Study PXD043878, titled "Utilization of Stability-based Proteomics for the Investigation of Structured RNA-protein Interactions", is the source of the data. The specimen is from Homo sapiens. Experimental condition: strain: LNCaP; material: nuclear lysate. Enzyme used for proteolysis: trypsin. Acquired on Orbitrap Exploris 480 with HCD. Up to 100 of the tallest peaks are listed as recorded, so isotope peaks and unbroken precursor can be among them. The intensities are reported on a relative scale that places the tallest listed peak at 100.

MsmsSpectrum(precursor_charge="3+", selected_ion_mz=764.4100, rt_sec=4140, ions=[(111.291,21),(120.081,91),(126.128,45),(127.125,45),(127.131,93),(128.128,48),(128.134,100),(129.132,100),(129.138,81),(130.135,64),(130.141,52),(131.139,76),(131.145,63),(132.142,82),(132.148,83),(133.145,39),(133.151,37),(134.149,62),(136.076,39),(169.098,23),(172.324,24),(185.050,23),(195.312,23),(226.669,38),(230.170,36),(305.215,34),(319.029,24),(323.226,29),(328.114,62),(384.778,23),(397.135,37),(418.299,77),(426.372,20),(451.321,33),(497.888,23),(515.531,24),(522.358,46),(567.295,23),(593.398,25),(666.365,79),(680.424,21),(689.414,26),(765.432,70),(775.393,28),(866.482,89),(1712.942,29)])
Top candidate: (+304.21)-C(+45.99)LVVTPDDSAIFSAAK(+304.21) (90%)
Modifications: a TMTpro tag on the N-terminus, methylthio (MMTS) blocking on C1 and a TMTpro tag on K16
Formula: C89[13C]14H169N19[15N]4O30S2
Matched intensity: 71%
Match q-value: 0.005
Protein match: U3 small nucleolar RNA-interacting protein 2 (RRP9, O43818)
Protein positions: 151-166
Protein's organism: Homo sapiens
Precursor neutral mass: 2290.208 Da
Residues the ladder does not order: C1-L2, V4-T5, P6-F12
Matched peaks: y1 = 451.32; y2 = 522.36; y3 = 593.40; y4 = 680.42; b2 = 567.30; b3 = 666.37; b5 = 866.48; internal-PDD = 328.11; F immonium = 120.08; cleaved tag = 305.22; tag reporter = 126.13; tag reporter = 127.13; tag reporter = 127.13; tag reporter = 128.13; tag reporter = 128.13; tag reporter = 129.13; tag reporter = 129.14; tag reporter = 130.14; tag reporter = 130.14; tag reporter = 131.14; tag reporter = 131.15; tag reporter = 132.14; tag reporter = 132.15; tag reporter = 133.15; tag reporter = 133.15; tag reporter = 134.15